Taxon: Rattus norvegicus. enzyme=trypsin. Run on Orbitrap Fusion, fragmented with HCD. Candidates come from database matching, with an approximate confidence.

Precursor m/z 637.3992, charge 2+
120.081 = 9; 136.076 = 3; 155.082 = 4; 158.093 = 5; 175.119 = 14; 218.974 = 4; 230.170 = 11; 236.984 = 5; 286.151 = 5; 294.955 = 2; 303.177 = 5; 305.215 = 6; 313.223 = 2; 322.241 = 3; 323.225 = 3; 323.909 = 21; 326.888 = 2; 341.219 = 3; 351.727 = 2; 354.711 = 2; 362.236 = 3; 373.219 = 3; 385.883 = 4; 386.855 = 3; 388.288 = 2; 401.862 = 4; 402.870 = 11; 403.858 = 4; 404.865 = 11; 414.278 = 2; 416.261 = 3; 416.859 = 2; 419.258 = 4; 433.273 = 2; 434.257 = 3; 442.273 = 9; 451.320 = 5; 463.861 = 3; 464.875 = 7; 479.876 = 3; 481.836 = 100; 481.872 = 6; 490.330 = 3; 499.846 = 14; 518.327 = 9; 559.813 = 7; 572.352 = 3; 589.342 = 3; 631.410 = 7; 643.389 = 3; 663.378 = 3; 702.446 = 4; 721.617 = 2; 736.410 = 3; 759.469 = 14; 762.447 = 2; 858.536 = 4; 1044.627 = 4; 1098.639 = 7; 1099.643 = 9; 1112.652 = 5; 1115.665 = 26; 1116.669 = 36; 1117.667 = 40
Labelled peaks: y1-NH3 at 158.093, y1 at 175.119, y3-NH3 at 286.151, y3 at 303.177, whole tag at 305.215, b1 at 362.236, y4 at 416.261, b2 at 419.258, a3 at 490.330, b3 at 518.327, y6 at 572.352, b4 at 631.410, y7 at 643.389, b5 at 702.446, b6 at 759.469, b7 at 858.536
Candidates: {"(+304.21)-GGVLAGVIGAR": "very high, 99%"}
Share of listed intensity explained: 18%
Bond coverage: 9 of 10
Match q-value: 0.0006
Protein: Adenylate cyclase type 3 (Adcy3, P21932)
Species: Rattus norvegicus
Observed mass: 1272.784 Da
Order taken from the database: G9-A10